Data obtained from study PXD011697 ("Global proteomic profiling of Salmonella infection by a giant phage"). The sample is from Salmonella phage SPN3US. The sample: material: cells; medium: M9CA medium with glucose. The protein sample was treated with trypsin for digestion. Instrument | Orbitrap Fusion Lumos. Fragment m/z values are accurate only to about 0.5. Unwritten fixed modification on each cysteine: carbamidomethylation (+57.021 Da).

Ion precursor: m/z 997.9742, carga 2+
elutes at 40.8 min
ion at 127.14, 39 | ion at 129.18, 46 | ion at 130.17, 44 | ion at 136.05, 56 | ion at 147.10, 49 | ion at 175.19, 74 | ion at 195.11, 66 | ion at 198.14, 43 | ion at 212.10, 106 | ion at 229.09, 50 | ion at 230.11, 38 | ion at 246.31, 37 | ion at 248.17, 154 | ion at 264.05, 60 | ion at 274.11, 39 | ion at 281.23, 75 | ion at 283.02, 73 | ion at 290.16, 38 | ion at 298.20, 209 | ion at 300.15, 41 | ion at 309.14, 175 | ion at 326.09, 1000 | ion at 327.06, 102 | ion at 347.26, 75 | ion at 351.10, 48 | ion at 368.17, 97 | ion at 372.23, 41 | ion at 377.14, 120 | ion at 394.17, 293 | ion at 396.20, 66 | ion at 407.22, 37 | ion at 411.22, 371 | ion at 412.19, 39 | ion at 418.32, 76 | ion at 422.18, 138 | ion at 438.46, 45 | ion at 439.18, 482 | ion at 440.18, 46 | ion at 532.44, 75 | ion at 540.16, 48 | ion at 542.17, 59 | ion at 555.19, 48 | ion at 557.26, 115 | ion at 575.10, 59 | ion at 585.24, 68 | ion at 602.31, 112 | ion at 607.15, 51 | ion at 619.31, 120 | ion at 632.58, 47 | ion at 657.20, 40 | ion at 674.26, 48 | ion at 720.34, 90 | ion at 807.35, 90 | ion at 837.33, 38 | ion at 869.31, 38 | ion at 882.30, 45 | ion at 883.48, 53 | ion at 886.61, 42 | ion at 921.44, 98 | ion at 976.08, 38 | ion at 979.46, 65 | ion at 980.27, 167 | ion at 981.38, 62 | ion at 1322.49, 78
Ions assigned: 147.10: y(1) +K, 248.17: y(2) +T, 347.26: y(3) +V, 418.32: y(4) +A, 619.31: y(6) +SN, 720.34: y(7) +T, 807.35: y(8) +S, 921.44: y(9) +N, 1322.49: y(13), 212.10: b(2) +(+26)-QG, 326.09: b(3) +N, 439.18: b(4) +I, 602.31: b(5) +Y, 129.18: y(1)-H2O, 195.11: b(2)-NH3, 309.14: b(3)-NH3, 422.18: b(4)-NH3, 585.24: b(5)-NH3, 127.14: a(1), 298.20: a(3), 411.22: a(4), 136.05: immonium Y, 440.18: b(4) M+1
Hits:
1. (+26)-QGNIYAGDTQNSTSNAVTK	fairly confident, 90%
Mods: an acetaldehyde adduct on the N-terminus; Calculated monoisotopic mass: 1993.9341 Da; Precursor error: -0.1 ppm; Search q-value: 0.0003; Measured neutral mass: 1993.934 Da; Stretches of unproven order: Q1-G2, G7-Q10, S14-N15